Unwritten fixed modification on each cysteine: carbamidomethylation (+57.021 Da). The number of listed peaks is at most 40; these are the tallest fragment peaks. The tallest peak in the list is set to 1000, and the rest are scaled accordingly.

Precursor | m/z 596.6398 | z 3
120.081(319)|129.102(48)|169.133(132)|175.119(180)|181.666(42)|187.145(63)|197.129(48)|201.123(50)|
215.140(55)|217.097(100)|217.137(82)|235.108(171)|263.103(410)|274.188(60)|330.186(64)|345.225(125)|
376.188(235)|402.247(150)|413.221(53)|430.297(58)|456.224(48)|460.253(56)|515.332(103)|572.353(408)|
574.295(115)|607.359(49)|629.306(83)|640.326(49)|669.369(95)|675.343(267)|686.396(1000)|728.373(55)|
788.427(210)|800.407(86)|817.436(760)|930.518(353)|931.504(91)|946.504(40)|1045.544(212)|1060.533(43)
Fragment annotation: 120.081 is imm. F, 175.119 is y1, 345.225 is y3, 460.253 is y4, 574.295 is y5, 629.306 is b7, 675.343 is y6, 728.373 is b8, 788.427 is y7, 946.504 is y9, 1060.533 is y10
First choice: GPGAAQFVNSALTNDLGR
Reliability: confident
Mods: none
Mass error: +0.8 ppm
Neutral mass: 1786.898 Da
Order not shown by the fragments: G1-F7, S10-A11, L16-G17
Likely interfering peptide: FDLMNGIQVR, charge 2, m/z 596.81; its peaks: 263.103 is b2, 274.188 is y2, 376.188 is b3, 402.247 is y3, 515.332 is y4, 572.353 is y5, 686.396 is y6, 817.436 is y7, 930.518 is y8, 1045.544 is y9

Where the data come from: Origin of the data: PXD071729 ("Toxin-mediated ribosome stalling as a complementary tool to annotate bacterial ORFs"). Origin (species): Mycobacterium tuberculosis H37Rv. Digestion protease: trypsin. The experiment used Orbitrap Eclipse as its mass spectrometer.